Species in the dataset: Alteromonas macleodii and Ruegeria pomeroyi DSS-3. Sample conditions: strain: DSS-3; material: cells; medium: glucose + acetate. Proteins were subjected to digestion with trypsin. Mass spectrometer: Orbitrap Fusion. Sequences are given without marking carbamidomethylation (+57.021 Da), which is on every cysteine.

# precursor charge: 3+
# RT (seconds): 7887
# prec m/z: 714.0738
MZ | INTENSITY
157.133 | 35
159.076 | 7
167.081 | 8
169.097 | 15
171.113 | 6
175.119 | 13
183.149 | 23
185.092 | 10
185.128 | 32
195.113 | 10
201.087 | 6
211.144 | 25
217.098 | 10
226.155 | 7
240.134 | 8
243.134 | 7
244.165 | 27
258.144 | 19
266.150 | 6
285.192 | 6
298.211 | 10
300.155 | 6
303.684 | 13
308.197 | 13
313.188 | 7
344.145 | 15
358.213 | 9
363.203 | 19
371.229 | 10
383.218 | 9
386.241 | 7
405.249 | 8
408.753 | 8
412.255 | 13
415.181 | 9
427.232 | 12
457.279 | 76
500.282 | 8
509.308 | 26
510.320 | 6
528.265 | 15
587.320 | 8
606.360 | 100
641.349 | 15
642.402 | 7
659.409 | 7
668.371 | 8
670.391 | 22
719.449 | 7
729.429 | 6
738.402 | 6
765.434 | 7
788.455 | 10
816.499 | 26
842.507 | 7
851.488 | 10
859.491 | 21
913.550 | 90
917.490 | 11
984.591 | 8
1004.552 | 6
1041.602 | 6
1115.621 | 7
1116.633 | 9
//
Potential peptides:
- ALIDDLPLFSAAPPLPPPAPK: 99%
Modifications: none | Theoretical neutral mass: 2139.1980 Da | Precursor mass error: +0.7 ppm | Explained intensity: 70% | Bonds covered: 14 of 20 | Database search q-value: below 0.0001 | Source protein: DNA mismatch repair protein MutS (mutS, Q5LWH0) | Measured neutral mass: 2139.200 Da
Fragment ions: y6 606.360 | y9 913.550 | y9(2+) 457.279 | a2 157.133 | b2 185.128 | y2 244.165 | y5 509.308 | y8 816.499 | LP internal 211.144 | LP-28 internal 183.149 | PPPA internal 363.203 | b5 528.265 | IDD internal 344.145 | b6 641.349 | AP internal 169.097 | y6(2+) 303.684 | PPL internal 308.197 | y4 412.255 | b8 851.488 | b3 298.211 | PP internal 195.113 | PLF internal 358.213 | PLFSAA internal 587.320 | AAP internal 240.134 | y8(2+) 408.753 | PPLP internal 405.249 | y10 984.591 | y7 719.449 | y2-18 226.155 | b7 738.402 | APP internal 266.150
Probable co-eluting peptide: TGVLIGSGIGGLGSIAETANLIK (3+), giving b2 159.076 | b3 258.144 | b4 371.229 | y6 659.409 | y7 788.455 | y8 859.491 | y11 1116.633